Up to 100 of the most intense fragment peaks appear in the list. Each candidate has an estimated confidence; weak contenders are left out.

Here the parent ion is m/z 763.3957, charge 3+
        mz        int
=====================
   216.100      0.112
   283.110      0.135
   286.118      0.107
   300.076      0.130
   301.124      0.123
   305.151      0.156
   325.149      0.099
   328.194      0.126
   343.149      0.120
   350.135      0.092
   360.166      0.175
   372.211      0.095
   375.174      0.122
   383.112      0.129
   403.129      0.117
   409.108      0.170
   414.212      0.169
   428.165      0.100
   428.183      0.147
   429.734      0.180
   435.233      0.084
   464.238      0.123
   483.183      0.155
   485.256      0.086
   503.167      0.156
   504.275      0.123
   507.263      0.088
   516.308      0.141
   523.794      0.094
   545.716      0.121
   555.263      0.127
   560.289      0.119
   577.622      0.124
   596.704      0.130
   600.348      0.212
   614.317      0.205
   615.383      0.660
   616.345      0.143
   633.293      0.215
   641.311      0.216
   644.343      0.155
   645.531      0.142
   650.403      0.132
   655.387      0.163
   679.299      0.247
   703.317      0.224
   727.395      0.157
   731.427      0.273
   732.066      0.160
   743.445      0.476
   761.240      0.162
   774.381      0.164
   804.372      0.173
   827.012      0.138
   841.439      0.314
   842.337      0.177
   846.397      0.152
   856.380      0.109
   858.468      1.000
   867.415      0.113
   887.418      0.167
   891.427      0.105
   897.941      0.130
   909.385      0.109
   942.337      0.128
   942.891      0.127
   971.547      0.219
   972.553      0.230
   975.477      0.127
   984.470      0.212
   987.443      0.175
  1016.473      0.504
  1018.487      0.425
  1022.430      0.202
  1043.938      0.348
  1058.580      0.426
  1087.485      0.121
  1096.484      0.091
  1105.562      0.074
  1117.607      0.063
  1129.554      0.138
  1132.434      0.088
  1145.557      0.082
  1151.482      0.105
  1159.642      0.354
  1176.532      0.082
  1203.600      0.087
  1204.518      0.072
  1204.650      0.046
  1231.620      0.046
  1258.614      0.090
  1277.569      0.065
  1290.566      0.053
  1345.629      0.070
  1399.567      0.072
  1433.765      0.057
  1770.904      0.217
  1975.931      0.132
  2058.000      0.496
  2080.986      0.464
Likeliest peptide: NELKEIC[+57.0215]ELTSIDQVVLER, probability 0.99
Mods: carbamidomethylation on C7; Elemental formula: C97H166N26O35S; Theoretical neutral mass: 2287.1730 Da; Error: -3.4 ppm; Bond coverage: 11 of 18; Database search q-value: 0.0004; Source protein: Unconventional myosin-Ib (Myo1b, P46735); Protein's organism: Mus musculus; Measured neutral mass: 2287.165 Da
Assigned peaks: 858.47 -> y7, 615.38 -> y5, 1016.47 -> b8, 743.45 -> y6, 1058.58 -> y9, 1159.64 -> y10, 841.44 -> y7-NH3, 972.55 -> y8 M+1, 971.55 -> y8, 614.32 -> b5, 429.73 -> y7++, 887.42 -> b7, 727.40 -> b6, 516.31 -> y4, 1129.55 -> b9, 216.10 -> a2

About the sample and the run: The analysed material came from Mus musculus. The enzyme used for digestion was trypsin. The instrument was timsTOF Pro. Note that fragments of known charge are reported as if singly charged.